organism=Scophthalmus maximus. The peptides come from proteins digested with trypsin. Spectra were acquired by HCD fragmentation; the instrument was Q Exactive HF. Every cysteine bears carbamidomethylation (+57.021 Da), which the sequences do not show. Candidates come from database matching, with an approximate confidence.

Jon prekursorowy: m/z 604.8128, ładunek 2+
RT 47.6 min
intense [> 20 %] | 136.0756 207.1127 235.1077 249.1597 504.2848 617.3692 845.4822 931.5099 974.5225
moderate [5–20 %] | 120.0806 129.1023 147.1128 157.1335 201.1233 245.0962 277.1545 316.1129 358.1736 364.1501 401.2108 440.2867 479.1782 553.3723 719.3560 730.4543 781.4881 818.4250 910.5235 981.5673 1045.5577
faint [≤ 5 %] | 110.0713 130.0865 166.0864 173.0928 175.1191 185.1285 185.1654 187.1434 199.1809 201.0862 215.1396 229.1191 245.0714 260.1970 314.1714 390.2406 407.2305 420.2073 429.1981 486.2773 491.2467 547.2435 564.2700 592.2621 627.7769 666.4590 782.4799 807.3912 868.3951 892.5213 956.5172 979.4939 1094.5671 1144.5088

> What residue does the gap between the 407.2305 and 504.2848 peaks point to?
Spacing 97.0543 -> proline (P), residue mass 97.0528.

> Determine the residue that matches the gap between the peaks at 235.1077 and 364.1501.
Measured gap 129.0424 versus residue mass 129.0426: a match to glutamate (E).

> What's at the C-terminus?
Lysine, i.e. K.

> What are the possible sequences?
YAEDLLPM(+15.99)LK (almost certain)

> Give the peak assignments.
136.0756 Imm-Y, 504.2848 y4, 207.1127 a2, 235.1077 b2, 974.5225 y8, 845.4822 y7, 617.3692 y5, 440.2867 y4-CH4SO, 1045.5577 y9, 910.5235 y8-CH4SO, 730.4543 y6, 479.1782 b4, 316.1129 int AED, 245.0962 int PM(+15.99), 147.1128 y1, 981.5673 y9-CH4SO, 553.3723 y5-CH4SO, 364.1501 b3, 129.1023 y1-H2O, 201.1233 int DL-CO, 956.5172 y8-H2O, 592.2621 b5, 201.0862 int AE, 429.1981 int AEDL, 407.2305 y3, 564.2700 a5, 229.1191 int DL, 173.0928 int AE-CO, 486.2773 y4-H2O, 666.4590 y6-CH4SO, 130.0865 y1-NH3, 260.1970 y2

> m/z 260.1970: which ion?
m/z: 260.1970 | Ion: y2 | Description: the last 2 residues (LK), charge 1+

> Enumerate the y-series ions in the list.
y1, y2, y3, y4, y5, y6, y7, y8 and y9.

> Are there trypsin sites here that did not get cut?
Zero missed sites.